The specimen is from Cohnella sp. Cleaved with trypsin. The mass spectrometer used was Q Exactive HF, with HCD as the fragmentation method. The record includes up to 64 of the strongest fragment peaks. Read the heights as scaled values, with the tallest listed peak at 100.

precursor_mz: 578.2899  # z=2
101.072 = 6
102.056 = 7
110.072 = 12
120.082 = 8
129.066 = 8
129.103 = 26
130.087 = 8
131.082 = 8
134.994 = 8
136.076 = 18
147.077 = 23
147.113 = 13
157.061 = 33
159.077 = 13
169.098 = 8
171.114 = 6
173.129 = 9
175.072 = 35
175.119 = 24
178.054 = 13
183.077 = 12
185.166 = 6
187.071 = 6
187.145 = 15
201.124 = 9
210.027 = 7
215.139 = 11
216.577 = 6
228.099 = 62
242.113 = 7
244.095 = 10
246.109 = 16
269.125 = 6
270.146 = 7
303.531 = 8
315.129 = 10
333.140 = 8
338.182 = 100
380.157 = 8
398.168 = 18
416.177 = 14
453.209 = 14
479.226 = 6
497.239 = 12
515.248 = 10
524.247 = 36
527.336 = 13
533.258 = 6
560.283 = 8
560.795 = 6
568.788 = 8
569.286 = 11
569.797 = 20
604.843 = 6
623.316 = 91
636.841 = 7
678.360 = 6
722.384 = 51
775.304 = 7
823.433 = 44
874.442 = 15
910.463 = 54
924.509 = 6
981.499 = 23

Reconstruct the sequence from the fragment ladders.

The precursor sits at m/z 578.2899 with charge 2+, so the neutral mass is 1154.565 Da.

y ladder, read from the C-terminal end, beginning with water plus a proton (19.018):
y1 175.119: +156.101 = R
y2 338.182: +163.063 = Y
y3 453.209: +115.027 = D
y4 524.247: +71.038 = A
y5 623.316: +99.069 = V
y6 722.384: +99.068 = V
y7 823.433: +101.049 = T
y8 910.463: +87.030 = S
y9 981.499: +71.036 = A
What is left from the last y ion to MH+: 174.07 = a mass that would fit S + S

The b ladder begins at 1.007 (a proton) and is read from the N-terminus:
b2 175.072: +174.065 = a mass that would fit S + S
b3 246.109: +71.037 = A
b4 333.140: +87.031 = S
b6 533.258: +200.118 = possibly L/I + S, or T + V (order not shown)

These singly charged ions give only part of the sequence: [174.065]ASTVVADYR.

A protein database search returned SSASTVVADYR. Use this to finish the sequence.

174.065 Da is SS, whose residues add up to 174.064.
Peptide mass: 1154.557 Da (calculated).

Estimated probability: 0.99
Labelled peaks: int SA-CO at 131.082 | Imm-Y at 136.076 | a2 at 147.077 | b2-H2O at 157.061 | int SA at 159.077 | int VA at 171.114 | int TV-CO at 173.129 | b2 at 175.072 | y1 at 175.119 | int AD at 187.071 | int TV at 201.124 | b3-H2O at 228.099 | b3 at 246.109 | b4-H2O at 315.129 | b4 at 333.140 | y2 at 338.182 | b5-H2O at 416.177 | y3 at 453.209 | b6-H2O at 515.248 | y4 at 524.247 | b6 at 533.258 | precursor-H2O^2+ at 569.286 | y5 at 623.316 | y6 at 722.384 | y7 at 823.433 | y8 at 910.463 | y9 at 981.499